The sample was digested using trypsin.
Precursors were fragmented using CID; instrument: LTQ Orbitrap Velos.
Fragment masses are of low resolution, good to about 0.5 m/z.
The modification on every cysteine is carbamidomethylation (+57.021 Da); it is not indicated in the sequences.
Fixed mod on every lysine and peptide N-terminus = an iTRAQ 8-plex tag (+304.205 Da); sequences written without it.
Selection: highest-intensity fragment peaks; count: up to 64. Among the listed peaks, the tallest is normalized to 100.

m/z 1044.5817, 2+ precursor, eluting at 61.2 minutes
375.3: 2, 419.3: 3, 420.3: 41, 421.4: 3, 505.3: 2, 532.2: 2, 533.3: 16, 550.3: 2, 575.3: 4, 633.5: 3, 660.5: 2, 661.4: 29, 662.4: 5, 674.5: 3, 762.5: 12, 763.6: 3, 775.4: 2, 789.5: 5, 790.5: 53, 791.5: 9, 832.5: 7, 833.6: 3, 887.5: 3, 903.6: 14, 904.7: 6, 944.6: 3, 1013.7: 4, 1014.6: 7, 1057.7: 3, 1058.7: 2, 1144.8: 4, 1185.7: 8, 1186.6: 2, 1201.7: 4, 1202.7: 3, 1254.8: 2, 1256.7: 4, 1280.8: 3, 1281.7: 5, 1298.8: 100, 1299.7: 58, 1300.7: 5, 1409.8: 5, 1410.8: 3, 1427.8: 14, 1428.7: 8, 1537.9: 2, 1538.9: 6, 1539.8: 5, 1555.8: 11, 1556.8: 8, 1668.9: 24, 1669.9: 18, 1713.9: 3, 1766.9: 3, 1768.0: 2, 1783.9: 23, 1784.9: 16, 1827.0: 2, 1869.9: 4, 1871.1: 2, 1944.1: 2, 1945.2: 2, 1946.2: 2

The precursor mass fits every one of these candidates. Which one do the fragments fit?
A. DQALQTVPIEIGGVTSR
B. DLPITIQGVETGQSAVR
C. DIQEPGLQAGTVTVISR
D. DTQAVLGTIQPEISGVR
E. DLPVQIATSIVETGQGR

Select C (DIQEPGLQAGTVTVISR).

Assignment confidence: 99%
Assignments:
m/z 375.3: y3
m/z 420.3: b1
m/z 421.4: b1 M+1
m/z 505.3: a2
m/z 533.3: b2
m/z 575.3: y5
m/z 633.5: a3
m/z 661.4: b3
m/z 662.4: b3 M+1
m/z 674.5: y6
m/z 762.5: a4
m/z 790.5: b4
m/z 791.5: b4 M+1
m/z 832.5: y8
m/z 833.6: y8 M+1
m/z 887.5: b5
m/z 903.6: y9
m/z 904.7: y9 M+1
m/z 944.6: b6
m/z 1013.7: y10-H2O
m/z 1014.6: y10-NH3
m/z 1057.7: b7
m/z 1058.7: b7 M+1
m/z 1144.8: y11
m/z 1185.7: b8
m/z 1186.6: b8 M+1
m/z 1201.7: y12
m/z 1202.7: y12 M+1
m/z 1256.7: b9
m/z 1280.8: y13-H2O
m/z 1281.7: y13-NH3
m/z 1298.8: y13
m/z 1299.7: y13 M+1
m/z 1409.8: y14-H2O
m/z 1427.8: y14
m/z 1428.7: y14 M+1
m/z 1537.9: y15-H2O
m/z 1538.9: y15-NH3
m/z 1539.8: y15-NH3 M+1
m/z 1555.8: y15
m/z 1556.8: y15 M+1
m/z 1668.9: y16
m/z 1669.9: y16 M+1
m/z 1713.9: b14
m/z 1827.0: b15